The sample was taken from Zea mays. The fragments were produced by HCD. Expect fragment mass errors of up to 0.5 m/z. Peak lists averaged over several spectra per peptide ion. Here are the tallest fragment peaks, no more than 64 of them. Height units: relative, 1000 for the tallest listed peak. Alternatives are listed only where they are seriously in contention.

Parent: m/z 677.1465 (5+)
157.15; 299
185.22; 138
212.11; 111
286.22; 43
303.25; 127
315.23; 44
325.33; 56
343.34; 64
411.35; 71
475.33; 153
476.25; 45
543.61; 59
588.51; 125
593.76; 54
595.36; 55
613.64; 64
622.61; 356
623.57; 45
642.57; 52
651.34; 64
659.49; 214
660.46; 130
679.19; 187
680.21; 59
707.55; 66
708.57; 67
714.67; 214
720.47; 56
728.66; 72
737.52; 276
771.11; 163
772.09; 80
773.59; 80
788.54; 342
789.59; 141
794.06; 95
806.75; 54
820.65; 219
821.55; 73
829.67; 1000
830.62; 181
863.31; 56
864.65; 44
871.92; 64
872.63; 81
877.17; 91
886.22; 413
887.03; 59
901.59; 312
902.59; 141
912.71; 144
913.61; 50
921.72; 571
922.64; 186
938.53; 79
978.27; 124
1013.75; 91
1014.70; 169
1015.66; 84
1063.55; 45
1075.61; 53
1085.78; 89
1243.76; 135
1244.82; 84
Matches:
1) AIGDTHIDDHHSNEDIALAIGTALLEALGDRK	99%
Chemical formula: C144H233N43O51; Calculated monoisotopic mass: 3380.6961 Da; Cleavages seen: 20 of 31
What each peak is: a2 157.15; b2 185.22; y2-NH3 286.22; y2 303.25; y4 475.33; y4 isotope 476.25; y10 2+ 543.61; y5 588.51; b6 595.36; y12 2+ 622.61; y6 659.49; y13 2+ 679.19; b13 2+ 707.55; b7 708.57; y14 2+ 714.67; y15 2+ 771.11; y7 788.54; y7 isotope 789.59; y16 2+ 806.75; b15 2+ 829.67; y17 2+ 863.31; b16-H2O 2+ 877.17; b16 2+ 886.22; y8 901.59; y8 isotope 902.59; b17-H2O 2+ 912.71; b17 2+ 921.72; b9 938.53; b18 2+ 978.27; b19 2+ 1013.75; y9 1014.70; y9 isotope 1015.66; b10 1075.61; y10 or y21 2+ 1085.78; y12 1243.76; y12 isotope 1244.82